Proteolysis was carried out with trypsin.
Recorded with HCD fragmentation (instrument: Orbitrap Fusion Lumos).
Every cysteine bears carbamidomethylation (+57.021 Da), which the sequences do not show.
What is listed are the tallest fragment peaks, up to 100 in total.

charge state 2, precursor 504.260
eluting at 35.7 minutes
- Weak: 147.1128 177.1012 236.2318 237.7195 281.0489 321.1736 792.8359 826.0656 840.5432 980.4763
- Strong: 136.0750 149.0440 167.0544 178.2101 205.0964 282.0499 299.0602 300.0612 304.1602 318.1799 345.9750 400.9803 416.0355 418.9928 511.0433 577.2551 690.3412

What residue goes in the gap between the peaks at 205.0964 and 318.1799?
The distance between the peaks is 113.0835, which fits the residue mass of leucine or isoleucine (L/I), 113.0841.

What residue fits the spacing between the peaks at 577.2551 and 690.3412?
The observed gap, 113.0861, agrees with the residue mass of leucine or isoleucine (L/I), 113.0841.

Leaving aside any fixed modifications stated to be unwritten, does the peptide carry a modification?
Negative.

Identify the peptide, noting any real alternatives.
GFLITGDER
Estimated probability: 98%

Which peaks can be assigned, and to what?
ion	m/z
a2	177.1012
b2	205.0964
y2	304.1602
b3	318.1799
y5	577.2551
y6	690.3412

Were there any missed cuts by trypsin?
None were missed.

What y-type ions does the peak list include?
y2, y5 and y6.